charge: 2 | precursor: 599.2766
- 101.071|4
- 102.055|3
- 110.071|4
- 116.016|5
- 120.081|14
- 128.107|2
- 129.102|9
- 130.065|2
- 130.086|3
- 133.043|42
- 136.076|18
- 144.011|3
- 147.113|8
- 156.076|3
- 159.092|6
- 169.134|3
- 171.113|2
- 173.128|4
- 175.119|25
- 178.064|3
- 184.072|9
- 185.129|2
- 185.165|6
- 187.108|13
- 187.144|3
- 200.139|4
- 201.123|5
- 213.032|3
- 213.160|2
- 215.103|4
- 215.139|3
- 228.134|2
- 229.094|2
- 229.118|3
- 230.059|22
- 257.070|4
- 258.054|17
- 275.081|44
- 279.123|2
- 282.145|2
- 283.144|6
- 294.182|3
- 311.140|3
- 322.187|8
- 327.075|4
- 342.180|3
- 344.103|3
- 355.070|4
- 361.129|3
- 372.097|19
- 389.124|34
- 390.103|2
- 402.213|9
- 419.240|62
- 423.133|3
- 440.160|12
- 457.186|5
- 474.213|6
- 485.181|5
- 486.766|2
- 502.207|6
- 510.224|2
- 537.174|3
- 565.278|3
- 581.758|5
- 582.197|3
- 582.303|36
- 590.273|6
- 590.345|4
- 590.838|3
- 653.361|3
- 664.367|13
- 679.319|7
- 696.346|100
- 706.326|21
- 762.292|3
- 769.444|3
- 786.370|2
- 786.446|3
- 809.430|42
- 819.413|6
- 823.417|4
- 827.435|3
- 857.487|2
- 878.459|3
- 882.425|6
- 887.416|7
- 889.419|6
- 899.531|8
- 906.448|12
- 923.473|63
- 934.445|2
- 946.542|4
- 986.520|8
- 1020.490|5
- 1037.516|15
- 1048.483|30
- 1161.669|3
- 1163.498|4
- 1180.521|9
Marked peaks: 175.119 (y1 +R) | 322.187 (y2 +F) | 419.240 (y3 +P) | 582.303 (y4 +Y) | 696.346 (y5 +N) | 809.430 (y6 +I) | 923.473 (y7 +N) | 1037.516 (y8 +N) | 275.081 (b2 +C(cam)N) | 389.124 (b3 +N) | 502.207 (b4 +I) | 402.213 (y3-NH3) | 565.278 (y4-NH3) | 283.144 (y4-NH3^2+) | 679.319 (y5-NH3) | 906.448 (y7-NH3) | 1020.490 (y8-NH3) | 257.070 (b2-H2O) | 258.054 (b2-NH3) | 372.097 (b3-NH3) | 485.181 (b4-NH3) | 762.292 (b6-NH3) | 133.043 (a1) | 361.129 (a3) | 474.213 (a4) | 590.273 (precursor-H2O^2+) | 200.139 (int(NI-CO)) | 228.134 (int(NI)) | 229.094 (int(NN)) | 342.180 (int(NNI)) | 120.081 (immonium F) | 136.076 (immonium Y)
Assignment: C(cam)NNINYPFR (very strong)
Precursor mass error: -0.9 ppm | Share of listed intensity explained: 64% | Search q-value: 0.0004

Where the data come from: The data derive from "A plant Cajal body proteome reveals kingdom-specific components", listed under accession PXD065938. The sample derives from Nicotiana benthamiana. The sample: material: leaf nuclear fractions and isolated Cajal bodies; extract: fluorescence-activated sorted nuclei and particles, crosslink reversed; method: label-free, Orbitrap Exploris 480, top20 HCD; pooled peak list. The digesting enzyme was trypsin. These are deconvoluted peaks, so an ion of higher charge, the precursor included, can appear at its 1+ m/z.